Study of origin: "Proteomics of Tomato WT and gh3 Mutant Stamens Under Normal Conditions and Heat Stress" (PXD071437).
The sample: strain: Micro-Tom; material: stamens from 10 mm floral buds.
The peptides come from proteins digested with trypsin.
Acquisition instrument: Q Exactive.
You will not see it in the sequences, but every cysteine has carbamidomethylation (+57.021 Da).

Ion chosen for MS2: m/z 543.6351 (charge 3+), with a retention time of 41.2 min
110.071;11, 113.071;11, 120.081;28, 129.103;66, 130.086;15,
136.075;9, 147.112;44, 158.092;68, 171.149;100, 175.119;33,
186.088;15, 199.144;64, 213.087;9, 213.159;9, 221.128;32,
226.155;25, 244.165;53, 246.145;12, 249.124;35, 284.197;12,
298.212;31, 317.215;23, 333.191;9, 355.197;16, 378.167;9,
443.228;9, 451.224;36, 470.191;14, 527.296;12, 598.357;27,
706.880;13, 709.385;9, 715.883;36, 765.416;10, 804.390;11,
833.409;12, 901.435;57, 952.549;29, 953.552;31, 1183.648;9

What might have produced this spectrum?
VVTFETPKEPEKPK
Reliability: 99%

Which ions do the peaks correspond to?
120.081 [Imm-F]; 129.103 [y(1)-H2O]; 130.086 [y(1)-NH3]; 147.112 [y(1)]; 171.149 [a(2)]; 199.144 [b(2)]; 221.128 [int(TF-CO)]; 226.155 [y(2)-H2O]; 244.165 [y(2)]; 249.124 [int(TF)]; 355.197 [y(6)-H2O^2]; 378.167 [int(TFE)]; 527.296 [y(9)^2]; 598.357 [y(5)]; 706.880 [y(12)-H2O^2]; 709.385 [y(6)-H2O]; 715.883 [y(12)^2]; 765.416 [y(13)^2]; 952.549 [y(8)]; 953.552 [y(8) isotope]

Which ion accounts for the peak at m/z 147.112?
The peak at m/z 147.112 is y(1): the last residue (K), charge 1+.

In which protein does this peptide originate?
HMA domain-containing protein (LOC101257948, A0A3Q7G0G4), residues 112 to 125.